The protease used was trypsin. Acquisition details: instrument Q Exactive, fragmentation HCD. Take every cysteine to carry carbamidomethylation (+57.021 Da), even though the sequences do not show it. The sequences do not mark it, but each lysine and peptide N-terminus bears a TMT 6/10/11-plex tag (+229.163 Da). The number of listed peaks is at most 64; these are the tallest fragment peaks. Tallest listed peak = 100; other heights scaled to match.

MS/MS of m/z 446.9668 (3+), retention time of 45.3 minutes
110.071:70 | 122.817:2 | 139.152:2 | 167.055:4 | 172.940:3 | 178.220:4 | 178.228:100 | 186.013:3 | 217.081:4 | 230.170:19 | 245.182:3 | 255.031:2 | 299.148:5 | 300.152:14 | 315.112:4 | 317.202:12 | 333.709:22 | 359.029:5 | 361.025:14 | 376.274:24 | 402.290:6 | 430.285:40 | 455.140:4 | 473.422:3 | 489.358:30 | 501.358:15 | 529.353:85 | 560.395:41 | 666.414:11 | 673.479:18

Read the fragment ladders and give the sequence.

With a charge of 3+, the precursor at m/z 446.9668 amounts to 1337.879 Da as a neutral molecule.

y ions read from the C-terminal end; the starting point is water plus a proton (19.018):
y1 376.274: +357.256 = K(+229.16)
y2 489.358: +113.084 = L/I
y3 560.395: +71.037 = A
y4 673.479: +113.084 = L/I
Remaining mass between the last y ion and MH+: 665.41 = a gap (residues unknown)

b ions, from the N-terminus, starting at a proton (1.007):
b1 317.202: +316.195 = S with the terminal +229.16
b2 430.285: +113.083 = L/I
b3 529.353: +99.068 = V
b4 666.414: +137.061 = H

The matched peptide is SLVHLALK, calculated mass 1337.880 Da. The mass differences alone cannot distinguish L from I.

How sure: 99%
Labelled peaks: 110.071 (immonium H), 230.170 (intact tag), 245.182 (y2(2+)), 317.202 (b1), 333.709 (b4(2+)), 376.274 (y1), 402.290 (a2), 430.285 (b2), 489.358 (y2), 501.358 (a3), 529.353 (b3), 560.395 (y3), 666.414 (b4), 673.479 (y4)